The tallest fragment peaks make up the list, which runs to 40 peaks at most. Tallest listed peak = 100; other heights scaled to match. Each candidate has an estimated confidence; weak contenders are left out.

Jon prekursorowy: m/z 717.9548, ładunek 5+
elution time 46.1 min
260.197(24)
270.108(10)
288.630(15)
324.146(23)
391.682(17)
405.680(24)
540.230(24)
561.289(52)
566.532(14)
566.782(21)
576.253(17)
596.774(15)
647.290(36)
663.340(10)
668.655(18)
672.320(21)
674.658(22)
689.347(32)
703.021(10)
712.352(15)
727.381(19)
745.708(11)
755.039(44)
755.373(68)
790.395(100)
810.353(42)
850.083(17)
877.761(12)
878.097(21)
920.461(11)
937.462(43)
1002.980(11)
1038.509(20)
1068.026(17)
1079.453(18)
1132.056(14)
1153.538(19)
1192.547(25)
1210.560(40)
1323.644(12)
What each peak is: {"260.197": "y2 +LK", "561.289": "y5 +GED", "689.347": "y6 +Q", "790.395": "y7 +T", "937.462": "y8 +F", "1038.509": "y9 +T", "1153.538": "y10 +D", "1210.560": "y11 +G", "1323.644": "y12 +I", "576.253": "b5", "288.630": "b5(2+)", "647.290": "b6 +A", "324.146": "b6(2+)", "810.353": "b7 +Y", "405.680": "b7(2+)", "1079.453": "b10 +PGD", "540.230": "b10(2+)", "1192.547": "b11 +I", "596.774": "b11(2+)", "674.658": "b19(3+)", "1068.026": "b20(2+) +I", "712.352": "b20(3+)", "1132.056": "b21(2+) +Q", "755.039": "b21(3+)", "850.083": "b24(3+) +IGD", "672.320": "y6-NH3", "270.108": "internal PGD", "755.373": "b21(3+) M+1"}
Top hit: SHVDHAYPGDIIGLHNHGTIQIGDTFTQGEDLK
Conf.: confident
Elemental formula: C157H237N45O52
Monoisotopic mass: 3584.7284 Da
Bonds covered: 16 of 32
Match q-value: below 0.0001
Protein: Peptide chain release factor 3 (prfC, Q7MZN3)
Residues: 354-386
Observed mass: 3584.738 Da

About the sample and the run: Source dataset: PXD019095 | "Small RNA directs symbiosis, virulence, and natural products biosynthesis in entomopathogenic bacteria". Organism: Photorhabdus laumondii. The protein sample was treated with trypsin for digestion. Instrument | Q Exactive.